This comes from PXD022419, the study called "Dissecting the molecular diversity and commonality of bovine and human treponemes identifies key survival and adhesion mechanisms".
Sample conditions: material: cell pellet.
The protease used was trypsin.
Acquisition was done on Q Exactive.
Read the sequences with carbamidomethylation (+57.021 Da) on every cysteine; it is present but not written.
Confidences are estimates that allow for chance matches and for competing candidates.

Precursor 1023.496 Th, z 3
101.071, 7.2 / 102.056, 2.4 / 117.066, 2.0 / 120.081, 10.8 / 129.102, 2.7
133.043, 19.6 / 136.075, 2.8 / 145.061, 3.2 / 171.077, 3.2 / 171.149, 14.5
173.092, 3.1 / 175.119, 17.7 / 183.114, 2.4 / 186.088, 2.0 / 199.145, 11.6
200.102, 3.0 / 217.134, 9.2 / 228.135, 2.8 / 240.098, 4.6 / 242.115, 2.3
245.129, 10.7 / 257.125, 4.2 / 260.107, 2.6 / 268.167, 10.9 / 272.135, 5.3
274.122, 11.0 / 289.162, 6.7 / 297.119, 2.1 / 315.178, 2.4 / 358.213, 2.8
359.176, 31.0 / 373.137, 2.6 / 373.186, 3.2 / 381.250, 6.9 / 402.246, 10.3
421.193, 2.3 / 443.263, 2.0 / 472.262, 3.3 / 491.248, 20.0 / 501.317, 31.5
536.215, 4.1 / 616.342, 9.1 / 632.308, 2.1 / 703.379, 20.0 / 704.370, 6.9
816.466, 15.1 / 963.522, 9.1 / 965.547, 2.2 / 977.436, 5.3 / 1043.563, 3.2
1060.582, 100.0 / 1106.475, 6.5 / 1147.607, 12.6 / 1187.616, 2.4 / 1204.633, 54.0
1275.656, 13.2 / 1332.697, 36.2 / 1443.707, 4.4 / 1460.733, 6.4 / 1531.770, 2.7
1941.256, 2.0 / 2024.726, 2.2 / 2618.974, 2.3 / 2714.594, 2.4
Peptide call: VVCIFDNEEVGSSTAQGAGSPFLSDVLNR, 99%
Elemental formula: C131H206N36O47S; Monoisotopic mass: 3067.4557 Da; Intensity explained: 87%
Identified fragments: 101.071 [imm. Q]; 102.056 [imm. E]; 117.066 [int(GS-CO)]; 120.081 [imm. F]; 133.043 [imm. C(cam)]; 145.061 [int(GS)]; 171.149 [a2]; 173.092 [int(TA)]; 175.119 [y1]; 186.088 [int(QG)]; 199.145 [b2]; 200.102 [int(AQ)]; 217.134 [int(PF-CO)]; 228.135 [int(LN)]; 242.115 [int(GSP)]; 245.129 [int(PF)]; 257.125 [int(AQG)]; 260.107 [int(VC)]; 272.135 [y2-NH3]; 274.122 [int(CI)]; 289.162 [y2]; 358.213 [int(PFL)]; 359.176 [b3]; 373.137 [int(NEE)]; 402.246 [y3]; 421.193 [int(CIF)]; 472.262 [b4]; 501.317 [y4]; 536.215 [int(CIFD)]; 616.342 [y5]; 703.379 [y6]; 816.466 [y7]; 963.522 [y8]; 977.436 [b8]; 1043.563 [y9-NH3]; 1060.582 [y9]; 1106.475 [b9]; 1147.607 [y10]; 1187.616 [y11-NH3]; 1204.633 [y11]; 1275.656 [y12]; 1332.697 [y13]; 1443.707 [y14-NH3]; 1460.733 [y14]; 1531.770 [y15]